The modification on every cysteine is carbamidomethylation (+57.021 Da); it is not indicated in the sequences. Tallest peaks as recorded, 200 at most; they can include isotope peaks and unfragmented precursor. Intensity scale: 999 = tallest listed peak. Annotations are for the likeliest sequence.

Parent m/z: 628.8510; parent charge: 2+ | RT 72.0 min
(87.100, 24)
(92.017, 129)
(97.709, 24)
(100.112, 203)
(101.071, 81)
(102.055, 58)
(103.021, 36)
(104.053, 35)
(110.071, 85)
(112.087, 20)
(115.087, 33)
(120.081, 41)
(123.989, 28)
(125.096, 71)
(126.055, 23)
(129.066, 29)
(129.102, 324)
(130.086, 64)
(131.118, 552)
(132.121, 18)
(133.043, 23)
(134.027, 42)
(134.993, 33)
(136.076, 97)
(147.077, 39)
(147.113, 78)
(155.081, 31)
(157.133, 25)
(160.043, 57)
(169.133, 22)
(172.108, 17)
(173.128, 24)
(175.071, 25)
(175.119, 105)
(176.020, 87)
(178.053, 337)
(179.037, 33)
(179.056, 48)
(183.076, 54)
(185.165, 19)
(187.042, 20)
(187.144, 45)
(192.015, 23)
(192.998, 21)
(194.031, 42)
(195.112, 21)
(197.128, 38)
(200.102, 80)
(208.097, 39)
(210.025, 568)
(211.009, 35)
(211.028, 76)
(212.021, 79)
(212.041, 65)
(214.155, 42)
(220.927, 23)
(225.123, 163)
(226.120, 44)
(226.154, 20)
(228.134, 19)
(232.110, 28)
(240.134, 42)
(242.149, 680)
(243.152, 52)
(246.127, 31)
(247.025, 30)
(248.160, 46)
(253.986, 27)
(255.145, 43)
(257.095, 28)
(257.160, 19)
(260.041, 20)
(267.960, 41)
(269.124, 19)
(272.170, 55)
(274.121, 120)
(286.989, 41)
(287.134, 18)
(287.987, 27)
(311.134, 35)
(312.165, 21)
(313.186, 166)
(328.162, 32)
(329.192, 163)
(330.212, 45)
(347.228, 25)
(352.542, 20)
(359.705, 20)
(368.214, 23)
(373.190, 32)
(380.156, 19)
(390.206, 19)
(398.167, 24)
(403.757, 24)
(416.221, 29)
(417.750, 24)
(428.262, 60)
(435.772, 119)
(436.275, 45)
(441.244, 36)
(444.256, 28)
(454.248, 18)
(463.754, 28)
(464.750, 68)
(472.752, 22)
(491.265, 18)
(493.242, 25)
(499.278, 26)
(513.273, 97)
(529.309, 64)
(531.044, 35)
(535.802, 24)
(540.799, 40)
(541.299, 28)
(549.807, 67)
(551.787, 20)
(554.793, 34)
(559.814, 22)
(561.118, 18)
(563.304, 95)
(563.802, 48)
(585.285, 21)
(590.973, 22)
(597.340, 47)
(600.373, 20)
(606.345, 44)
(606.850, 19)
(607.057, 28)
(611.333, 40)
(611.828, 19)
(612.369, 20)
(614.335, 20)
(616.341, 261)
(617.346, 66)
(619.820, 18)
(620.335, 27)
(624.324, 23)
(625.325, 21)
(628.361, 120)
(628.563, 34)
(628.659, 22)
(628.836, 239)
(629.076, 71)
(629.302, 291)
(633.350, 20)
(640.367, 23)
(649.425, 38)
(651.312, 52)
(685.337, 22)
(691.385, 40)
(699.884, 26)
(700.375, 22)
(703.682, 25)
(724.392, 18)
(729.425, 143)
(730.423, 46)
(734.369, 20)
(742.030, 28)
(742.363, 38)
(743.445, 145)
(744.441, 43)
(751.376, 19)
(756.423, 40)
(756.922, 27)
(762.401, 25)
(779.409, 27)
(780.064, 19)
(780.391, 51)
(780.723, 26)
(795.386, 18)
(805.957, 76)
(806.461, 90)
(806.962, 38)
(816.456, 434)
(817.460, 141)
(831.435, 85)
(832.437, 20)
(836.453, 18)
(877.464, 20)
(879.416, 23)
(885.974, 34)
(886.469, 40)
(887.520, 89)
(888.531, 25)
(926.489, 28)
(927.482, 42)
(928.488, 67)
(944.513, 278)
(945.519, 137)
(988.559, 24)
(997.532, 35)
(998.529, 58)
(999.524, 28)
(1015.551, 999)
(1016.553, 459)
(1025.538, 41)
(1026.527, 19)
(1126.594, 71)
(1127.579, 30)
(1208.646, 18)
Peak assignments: immonium Q at 101.071, immonium R-NH3 at 112.087, int GP at 155.081, int QA-CO at 172.108, y1 at 175.119, int QA at 200.102, a2 at 214.155, b2-NH3 at 225.123, b2 at 242.149, b2 isotope at 243.152, y2-NH3 at 255.145, int AQS-H2O at 269.124, y2 at 272.170, int AQS at 287.134, y3-NH3 at 312.165, b3 at 313.186, int QAQ at 328.162, y3 at 329.192, y4 at 428.262, b4 at 441.244, y9-H2O++ at 463.754, y10-H2O++ at 499.278, y5 at 529.309, y11-H2O++ at 563.304, y11-H2O++ isotope at 563.802, y6 at 616.341, y6 isotope at 617.346, precursor-NH3++ at 620.335, y7 at 729.425, y7 isotope at 730.423, y8 at 816.456, y8 isotope at 817.460, y9-NH3 at 927.482, y9 at 944.513, y9 isotope at 945.519, y10-H2O at 997.532, y10-NH3 at 998.529, y10-NH3 isotope at 999.524, y10 at 1015.551, y10 isotope at 1016.553
Possible identities:
- LQAQSLSTVGPR (confidence 99%)
Elemental formula: C53H93N17O18 | Intensity explained: 39% | Bond coverage: 10 of 11 | Source protein: U4/U6.U5 tri-snRNP-associated protein 1 (SART1, O43290) | Protein's organism: Homo sapiens | Observed mass: 1255.687 Da | Residues the ladder does not order: L1-Q2

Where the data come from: Species in the dataset: Homo sapiens and Mus musculus. The digest was prepared with trypsin. Instrument for these spectra: Q Exactive.